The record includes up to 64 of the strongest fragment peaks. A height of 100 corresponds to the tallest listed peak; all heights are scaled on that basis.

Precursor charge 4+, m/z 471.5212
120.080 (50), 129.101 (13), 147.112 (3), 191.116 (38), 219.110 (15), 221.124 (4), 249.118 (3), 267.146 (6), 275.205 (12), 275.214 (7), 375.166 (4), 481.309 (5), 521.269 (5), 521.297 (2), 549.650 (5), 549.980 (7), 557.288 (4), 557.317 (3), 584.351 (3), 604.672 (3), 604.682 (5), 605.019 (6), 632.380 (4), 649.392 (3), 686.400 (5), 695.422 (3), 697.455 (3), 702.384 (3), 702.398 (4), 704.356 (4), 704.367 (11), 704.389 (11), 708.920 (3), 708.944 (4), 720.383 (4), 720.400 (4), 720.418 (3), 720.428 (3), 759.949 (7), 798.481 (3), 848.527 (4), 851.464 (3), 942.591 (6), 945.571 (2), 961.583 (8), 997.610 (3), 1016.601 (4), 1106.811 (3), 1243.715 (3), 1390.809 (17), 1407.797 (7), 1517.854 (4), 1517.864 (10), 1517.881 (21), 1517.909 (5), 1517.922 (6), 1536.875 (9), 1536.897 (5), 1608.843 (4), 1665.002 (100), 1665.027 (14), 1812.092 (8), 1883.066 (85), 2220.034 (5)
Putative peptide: AFFTLARDIKAKMDKK
Confidence: almost certain, 99%
Not ruled out: none found
Formula: C86H143N23O22S; Calculated mass: 1882.0499 Da; Error: +3.1 ppm; Explained intensity: 66%; Protein: Ras-related protein Rab-8A (RAB8A, P61006); Position in protein: 161-176; Precursor neutral mass: 1882.056 Da; Stretches of unproven order: L5-D8, M13-D14
Ions assigned: immonium F 120.080, y1-H2O 129.101, y1 147.112, a2 191.116, b2 219.110, int(FT-CO) 221.124, int(FT) 249.118, y2 275.205, int(KMD) 375.166, y8++ 481.309, y4 521.269, y15+++ 604.682, y15+++ isotope 605.019, y5 649.392, y6-H2O 702.398, y12++ 708.920, y6 720.400, y7 848.527, y8 961.583, y13 1517.881, b14 1608.843, y14 1665.002, y15 1812.092, precursor 1883.066

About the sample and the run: Origin (species): Homo sapiens. Experimental condition: run type: fraction series; strain: IHW09023; material: HLA-homozygous B lymphoblastoid cells; medium: RPMI with 15% fetal bovine serum and sodium pyruvate; extract: HLA-DQ-bound peptides (SPVL3 antibody affinity eluate); fraction: RP-HPLC fraction 23. The peptides were measured without protease digestion. Instrument for these spectra: TripleTOF 5600.